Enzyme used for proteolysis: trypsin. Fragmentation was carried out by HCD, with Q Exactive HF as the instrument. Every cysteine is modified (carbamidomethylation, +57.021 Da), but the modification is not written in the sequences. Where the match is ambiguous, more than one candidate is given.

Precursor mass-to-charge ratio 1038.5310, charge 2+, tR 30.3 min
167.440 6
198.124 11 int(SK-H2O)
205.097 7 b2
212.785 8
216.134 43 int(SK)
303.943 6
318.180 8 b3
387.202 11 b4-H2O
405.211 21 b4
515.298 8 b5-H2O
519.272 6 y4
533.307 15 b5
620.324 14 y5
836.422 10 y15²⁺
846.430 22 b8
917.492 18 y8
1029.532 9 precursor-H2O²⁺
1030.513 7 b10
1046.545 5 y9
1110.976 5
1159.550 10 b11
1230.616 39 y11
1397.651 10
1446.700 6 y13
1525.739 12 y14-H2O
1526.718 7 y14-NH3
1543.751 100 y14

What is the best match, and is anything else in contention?
1) FGLSKPSEPSEPTVTKEDK [99%]

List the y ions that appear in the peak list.
y4, y5, y8, y9, y11, y13, y14 and y15.

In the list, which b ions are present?
b2, b3, b4, b5, b8, b10 and b11.